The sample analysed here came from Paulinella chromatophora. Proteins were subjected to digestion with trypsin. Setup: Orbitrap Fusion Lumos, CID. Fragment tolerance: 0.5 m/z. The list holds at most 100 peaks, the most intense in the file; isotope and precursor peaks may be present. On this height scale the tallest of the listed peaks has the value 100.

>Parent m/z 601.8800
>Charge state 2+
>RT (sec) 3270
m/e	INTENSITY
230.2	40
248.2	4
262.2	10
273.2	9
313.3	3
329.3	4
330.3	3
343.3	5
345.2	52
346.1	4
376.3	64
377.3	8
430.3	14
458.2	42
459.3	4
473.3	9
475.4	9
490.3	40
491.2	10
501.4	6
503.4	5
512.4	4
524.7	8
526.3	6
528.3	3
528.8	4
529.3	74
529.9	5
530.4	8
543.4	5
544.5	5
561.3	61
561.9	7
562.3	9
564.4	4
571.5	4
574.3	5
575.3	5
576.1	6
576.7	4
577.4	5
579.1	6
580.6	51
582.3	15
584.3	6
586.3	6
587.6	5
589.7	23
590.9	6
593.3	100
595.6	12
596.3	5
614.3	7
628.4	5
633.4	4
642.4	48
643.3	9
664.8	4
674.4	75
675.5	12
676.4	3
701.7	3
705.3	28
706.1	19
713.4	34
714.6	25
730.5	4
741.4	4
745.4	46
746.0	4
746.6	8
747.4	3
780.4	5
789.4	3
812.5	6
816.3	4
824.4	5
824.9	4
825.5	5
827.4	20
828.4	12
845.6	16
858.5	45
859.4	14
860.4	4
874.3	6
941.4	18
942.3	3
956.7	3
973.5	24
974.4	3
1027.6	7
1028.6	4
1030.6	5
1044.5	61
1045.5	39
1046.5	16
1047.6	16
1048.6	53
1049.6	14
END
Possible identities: {"(tmt)-DLALANK(tmt)": 0.98}
Elemental formula: C48[13C]8H97N11[15N]2O15 | Theoretical neutral mass: 1201.7436 Da | Error: +1.5 ppm | Share of listed intensity explained: 45% | Bonds covered: 6 of 6 | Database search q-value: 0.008 | Stretches of unproven order: none
Peak labels: 674.4 y4, 529.3 b3, 376.3 y1, 561.3 y3, 345.2 b1, 642.4 b4, 745.4 y5, 858.5 y6, 458.2 b2, 490.3 y2, 713.4 b5, 827.4 b6, 859.4 y6 iso1, 430.3 a2, 828.4 b6 iso1, 675.5 y4 iso1, 491.2 y2 iso1, 473.3 y2-NH3, 643.3 b4 iso1, 377.3 y1 iso1, 614.3 a4, 501.4 a3, 459.3 b2 iso1